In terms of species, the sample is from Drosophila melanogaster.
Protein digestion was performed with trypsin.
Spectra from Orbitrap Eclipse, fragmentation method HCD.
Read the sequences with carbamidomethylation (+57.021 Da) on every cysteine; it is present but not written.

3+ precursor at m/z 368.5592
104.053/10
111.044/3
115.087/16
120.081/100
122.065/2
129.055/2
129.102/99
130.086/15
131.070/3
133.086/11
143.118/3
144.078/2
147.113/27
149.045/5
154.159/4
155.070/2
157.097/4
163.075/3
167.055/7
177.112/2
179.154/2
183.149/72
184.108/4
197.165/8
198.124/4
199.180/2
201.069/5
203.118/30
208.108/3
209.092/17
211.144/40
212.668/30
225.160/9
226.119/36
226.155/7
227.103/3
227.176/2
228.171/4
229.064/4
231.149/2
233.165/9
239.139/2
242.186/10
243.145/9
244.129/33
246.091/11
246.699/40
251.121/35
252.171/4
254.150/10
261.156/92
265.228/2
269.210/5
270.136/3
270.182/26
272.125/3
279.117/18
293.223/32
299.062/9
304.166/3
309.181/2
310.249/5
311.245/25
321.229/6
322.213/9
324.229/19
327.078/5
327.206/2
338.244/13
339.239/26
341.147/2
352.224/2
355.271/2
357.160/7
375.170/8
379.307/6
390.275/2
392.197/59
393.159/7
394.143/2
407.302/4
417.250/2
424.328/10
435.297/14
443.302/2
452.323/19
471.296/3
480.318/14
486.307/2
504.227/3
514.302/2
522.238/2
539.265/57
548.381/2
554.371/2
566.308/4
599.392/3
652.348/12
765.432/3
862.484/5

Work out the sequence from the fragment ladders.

Precursor at m/z 368.5592 and 3+, hence neutral mass 1102.656 Da.

The y ladder begins at 19.018 (water plus a proton) and is read from the C-terminus:
y1 147.113: +128.095 = K
y2 261.156: +114.043 = N
y3 392.197: +131.041 = M
y4 539.265: +147.068 = F
y5 652.348: +113.083 = L/I
y6 765.432: +113.084 = L/I
y7 862.484: +97.052 = P
Remainder from the last y ion to MH+: 241.18 = tentatively K + L/I, order unknown

b ladder as read from the N-terminus, with a proton (1.007) as the base:
b2 242.186: +241.179 = tentatively K + L/I, order unknown
b3 339.239: +97.053 = P
b4 452.323: +113.084 = L/I

What the steps support is <gap 241.179>PLLFMNK; they leave the rest open. Mass does not tell L from I, so L stands for either.

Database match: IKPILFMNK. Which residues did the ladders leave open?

241.179 = IK (calculated 241.179)
Calculated mass 1102.657 Da; observed 1102.656 Da.

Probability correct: 0.99
Fragment matches: imm(M) 104.053, imm(F) 120.081, y1-18 129.102, y1-17 130.086, y1 147.113, int(PI-28) 183.149, int(IL-28) 199.180, int(PI) 211.144, b2-17 225.160, int(KP) 226.155, int(IL) 227.176, b2 242.186, y2-18 243.145, y2-17 244.129, int(MN) 246.091, int(FM-28) 251.121, y2 261.156, y4^2 270.136, int(FM) 279.117, a3 311.245, b3-18 321.229, b3-17 322.213, int(PIL) 324.229, b3 339.239, y3-17 375.170, y3 392.197, int(FMN) 393.159, a4 424.328, b4-17 435.297, b4 452.323, int(PILF) 471.296, y4-17 522.238, y4 539.265, b5-17 548.381, y5 652.348, y6 765.432, y7 862.484